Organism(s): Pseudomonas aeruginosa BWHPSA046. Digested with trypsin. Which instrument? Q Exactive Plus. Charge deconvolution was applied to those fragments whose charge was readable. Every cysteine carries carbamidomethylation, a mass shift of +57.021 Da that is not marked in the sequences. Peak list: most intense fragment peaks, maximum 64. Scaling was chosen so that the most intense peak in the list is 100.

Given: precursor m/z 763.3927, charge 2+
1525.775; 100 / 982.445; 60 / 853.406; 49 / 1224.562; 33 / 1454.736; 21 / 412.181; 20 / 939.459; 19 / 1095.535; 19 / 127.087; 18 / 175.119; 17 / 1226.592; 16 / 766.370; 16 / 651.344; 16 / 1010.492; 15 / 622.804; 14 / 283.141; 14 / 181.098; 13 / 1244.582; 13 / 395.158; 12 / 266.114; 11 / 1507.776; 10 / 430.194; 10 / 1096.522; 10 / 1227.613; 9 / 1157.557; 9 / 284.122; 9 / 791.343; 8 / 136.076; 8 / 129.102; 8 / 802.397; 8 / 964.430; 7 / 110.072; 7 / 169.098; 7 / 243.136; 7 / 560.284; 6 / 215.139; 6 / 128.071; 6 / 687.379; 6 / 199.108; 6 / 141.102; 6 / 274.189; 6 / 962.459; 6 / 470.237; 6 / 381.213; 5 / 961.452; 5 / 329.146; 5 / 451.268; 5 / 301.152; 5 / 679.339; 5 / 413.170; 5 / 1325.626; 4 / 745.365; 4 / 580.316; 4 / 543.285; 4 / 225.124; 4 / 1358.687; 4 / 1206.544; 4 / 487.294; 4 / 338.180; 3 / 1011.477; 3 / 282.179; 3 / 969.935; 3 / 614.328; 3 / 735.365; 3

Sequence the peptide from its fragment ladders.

Neutral precursor mass: 1524.771 Da, from m/z 763.3927 at charge 2+.

Start at 19.018 (water plus a proton) and follow the y series from the C-terminus:
y1 175.119: +156.101 = R
y 487.294: +312.175 = a gap, left open
y 687.379: +200.085 = a gap that fits A + E (order open)
y 802.397: +115.018 = D
y 939.459: +137.062 = H
y 1010.492: +71.033 = A
y 1157.557: +147.065 = F
y 1244.582: +87.025 = S
y 1454.736: +210.154 = a gap that fits L/I + P (order open)
From the last y ion up to MH+: 71.04 = A

b ions in order from the N-terminus, measured from a proton (1.007):
b2 169.098: +168.091 = a gap that fits A + P (order open)
b3 282.179: +113.081 = L/I

Given the precursor mass, the b ion at 169.098 and the y ion at 1454.736 break bonds that are 97.05 apart: P

From these steps alone: APLSFAHD<200.085><312.175>R. L stands for leucine or isoleucine, which have the same mass.

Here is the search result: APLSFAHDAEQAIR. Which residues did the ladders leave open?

The gap of 200.085 is AE, calculated 200.080.
The gap of 312.175 is QAI, calculated 312.180.
Peptide mass: 1524.768 Da (calculated).

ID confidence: secure, 99%
Annotation:
- 1525.78: p+
- 1454.74: y13+
- 939.46: y8+
- 175.12: y1+
- 1226.59: y11-H2O+
- 1010.49: y9+
- 622.80: y11++
- 1244.58: y11+
- 1157.56: y10+
- 802.40: y7+
- 110.07: immonium H
- 169.10: b2+
- 687.38: y6+
- 141.10: a2+
- 470.24: y8++
- 329.15: int AEQ
- 679.34: y12++
- 487.29: y4+
- 282.18: b3+